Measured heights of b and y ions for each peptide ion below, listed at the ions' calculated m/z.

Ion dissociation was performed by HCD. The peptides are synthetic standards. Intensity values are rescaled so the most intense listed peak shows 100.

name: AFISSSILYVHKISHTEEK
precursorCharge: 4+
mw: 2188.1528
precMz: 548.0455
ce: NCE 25
147.1128,11 [y1]  219.1128,84 [b2]  276.1554,8 [y2]  332.1969,18 [b3]  419.2289,7 [b4]  495.2683,12 [y12+++]  506.2457,3 [y4]  554.7909,13 [y9++]  561.9737,21 [y14+++]  590.9843,27 [y15+++]
593.2930,9 [b6]  604.3251,12 [y10++]  619.9950,100 [y16+++]  657.6897,89 [y17+++]  685.8568,39 [y11++]  706.7125,3 [y18+++]  730.3366,4 [y6]  742.3988,62 [y12++]  798.9409,19 [y13++]  842.4645,57 [b15++]
885.9729,77 [y15++]  929.4889,83 [y16++]  971.5156,6 [y8]  1108.5746,3 [y9]
//

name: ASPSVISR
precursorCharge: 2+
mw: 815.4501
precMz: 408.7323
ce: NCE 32
159.0764,9 [b2]  175.1190,15 [y1]  262.1510,6 [y2]  329.6978,34 [y6++]  375.2350,20 [y3]  474.3035,34 [y4]  561.3355,100 [y5]  658.3882,44 [y6]
//

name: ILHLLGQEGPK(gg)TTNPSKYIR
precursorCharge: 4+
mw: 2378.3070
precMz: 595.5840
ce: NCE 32
175.1190,19 [y1]  227.1754,13 [b2]  288.2030,10 [y2]  290.1843,4 [y4++]  364.2343,78 [b3]  382.2267,60 [y6++]  388.2449,6 [b7++]  441.2456,5 [y10+++]  451.2664,52 [y3]  452.7662,8 [b8++]
467.9331,7 [b12+++]  473.5965,81 [y11+++]  477.3184,31 [b4]  492.6037,61 [y12+++]  540.2958,33 [y9++]  578.3041,13 [y14+++]  579.3613,39 [y4]  590.4025,27 [b5]  635.0059,15 [y16+++]  647.4239,21 [b6]
661.3647,25 [y10++]  666.3933,18 [y5]  672.7006,10 [y17+++]  701.3961,13 [b12++]  709.8912,96 [y11++]  718.3869,34 [y18+++]  738.4019,100 [y12++]  763.4461,59 [y6]  775.4825,24 [b7]  802.9232,28 [y13++]
877.4890,16 [y7]  895.4632,25 [y15++]  904.5251,18 [b8]  952.0052,22 [y16++]  961.5466,19 [b9]  978.5367,16 [y8]  1079.5844,19 [y9]
//

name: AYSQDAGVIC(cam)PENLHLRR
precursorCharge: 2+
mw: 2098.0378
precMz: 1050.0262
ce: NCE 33
175.1190,23 [y1]  235.1077,6 [b2]  322.1397,2 [b3]  331.2201,1 [y2]  444.3041,3 [y3]  565.2253,4 [b5]  581.3630,2 [y4]  597.8116,3 [y9++]  654.3537,4 [y10++]  693.2839,2 [b7]
703.8879,3 [y11++]  732.3986,6 [y12++]  767.9172,100 [y13++]  792.3522,5 [b8]  808.4901,5 [y6]  825.4307,6 [y14++]  889.4600,4 [y15++]  905.4363,2 [b9]  932.9760,8 [y16++]  1014.5076,4 [y17++]
1034.5853,4 [y8]  1065.4669,1 [b10]  1194.6161,4 [y9]  1307.7001,5 [y10]  1463.7899,2 [y12]  1924.9333,3 [b17]
//

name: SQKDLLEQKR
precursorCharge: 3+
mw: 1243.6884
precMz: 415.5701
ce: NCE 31
175.1190,74 [y1]  216.0979,28 [b2]  216.1399,10 [y3++]  230.1135,3 [b4++]  280.6612,4 [y4++]  303.2139,22 [y2]  337.2032,17 [y5++]  344.1928,4 [b3]  393.7452,21 [y6++]  431.2725,60 [y3]
451.2587,28 [y7++]  459.2198,22 [b4]  515.3062,90 [y8++]  560.3151,100 [y4]  572.3038,39 [b5]  579.3355,5 [y9++]  673.3992,33 [y5]  685.3879,9 [b6]  786.4832,16 [y6]  814.4305,3 [b7]
901.5101,21 [y7]
//

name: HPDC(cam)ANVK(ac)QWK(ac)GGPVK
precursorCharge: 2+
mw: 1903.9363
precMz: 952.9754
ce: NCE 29
147.1128,12 [y1]  235.1190,100 [b2]  343.2340,16 [y3]  400.2554,13 [y4]  457.2769,36 [y5]  627.3824,30 [y6]  794.3250,6 [b7]  813.4617,22 [y7]  884.4460,68 [y15++]  941.5203,22 [y8]
964.4305,6 [b8]  1092.4891,6 [b9]  1111.6259,33 [y9]  1278.5684,7 [b10]  1324.7372,13 [y11]  1395.7743,6 [y12]  1555.8049,20 [y13]  1670.8319,33 [y14]
//

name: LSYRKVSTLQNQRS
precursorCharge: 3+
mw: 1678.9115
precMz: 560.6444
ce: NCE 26
374.2292,17 [b6++]  504.2525,67 [y4]  524.8111,33 [b9++]  588.8404,17 [b10++]  632.3110,100 [y5]  745.3951,17 [y6]  783.9210,33 [y13++]
//